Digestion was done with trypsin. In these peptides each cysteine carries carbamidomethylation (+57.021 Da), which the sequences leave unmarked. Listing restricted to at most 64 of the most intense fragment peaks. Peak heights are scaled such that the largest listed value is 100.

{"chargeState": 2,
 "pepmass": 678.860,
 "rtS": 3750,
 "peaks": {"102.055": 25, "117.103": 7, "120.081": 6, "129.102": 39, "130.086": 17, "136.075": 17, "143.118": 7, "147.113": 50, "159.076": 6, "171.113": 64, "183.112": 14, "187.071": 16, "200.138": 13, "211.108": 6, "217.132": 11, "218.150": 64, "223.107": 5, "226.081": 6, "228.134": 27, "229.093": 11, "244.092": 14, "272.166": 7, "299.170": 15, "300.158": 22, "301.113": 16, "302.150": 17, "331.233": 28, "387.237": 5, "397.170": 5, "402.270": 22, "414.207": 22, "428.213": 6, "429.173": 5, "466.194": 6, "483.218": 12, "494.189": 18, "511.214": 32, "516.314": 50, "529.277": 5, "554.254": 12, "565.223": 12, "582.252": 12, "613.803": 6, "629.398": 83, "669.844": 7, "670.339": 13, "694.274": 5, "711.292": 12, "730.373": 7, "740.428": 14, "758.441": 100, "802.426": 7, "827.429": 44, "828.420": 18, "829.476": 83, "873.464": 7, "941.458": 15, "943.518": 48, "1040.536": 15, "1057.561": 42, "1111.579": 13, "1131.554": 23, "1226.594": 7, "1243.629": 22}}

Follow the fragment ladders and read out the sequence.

Precursor at m/z 678.860 and 2+, hence neutral mass 1355.705 Da.

The y series goes from the C-terminus, and its starting value is water plus a proton (19.018):
y1 147.113: +128.095 = K
y2 218.150: +71.037 = A
y3 331.233: +113.083 = L/I
y4 402.270: +71.037 = A
y5 516.314: +114.044 = N
y6 629.398: +113.084 = L/I
y7 758.441: +129.043 = E
y8 829.476: +71.035 = A
y9 943.518: +114.042 = N
y10 1057.561: +114.043 = N
y ion 1243.629: +186.068 = perhaps W, or A + D, or E + G (order unknown)
From the last y ion to the whole peptide (MH+): 113.08 = L/I

b-ion ladder, read starting at the N-terminus, from a single proton (1.007):
b2 171.113: +170.106 = perhaps A + V, or G + L/I (order unknown)
b3 300.158: +129.045 = E

Across the two ladders, b 171.113 to the complement of y 1243.629: 57.02 = G

Peptide: LGENNAELNALAK | calculated mass: 1355.704 Da. The steps do not tell L from I, so the letters chosen there are not shown by the ladders.

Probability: 99%
Ion assignments:
| m/z | ion |
|---|---|
| 102.055 | E immonium |
| 129.102 | y1-18 |
| 130.086 | y1-17 |
| 143.118 | a2 |
| 147.113 | y1 |
| 159.076 | internal GE-28 |
| 171.113 | b2 |
| 187.071 | internal GE |
| 200.138 | y2-18 |
| 218.150 | y2 |
| 226.081 | internal EN-18 |
| 228.134 | internal LN |
| 229.093 | internal NN |
| 244.092 | internal EN |
| 299.170 | internal LNA |
| 300.158 | b3 |
| 301.113 | internal GEN |
| 331.233 | y3 |
| 397.170 | b4-17 |
| 402.270 | y4 |
| 428.213 | internal NAEL |
| 429.173 | internal ENNA |
| 511.214 | b5-17 |
| 516.314 | y5 |
| 582.252 | b6-17 |
| 613.803 | y12-17(2+) |
| 629.398 | y6 |
| 670.339 | precursor-17(2+) |
| 711.292 | b7-17 |
| 740.428 | y7-18 |
| 758.441 | y7 |
| 829.476 | y8 |
| 943.518 | y9 |
| 1040.536 | y10-17 |
| 1057.561 | y10 |
| 1226.594 | y12-17 |
| 1243.629 | y12 |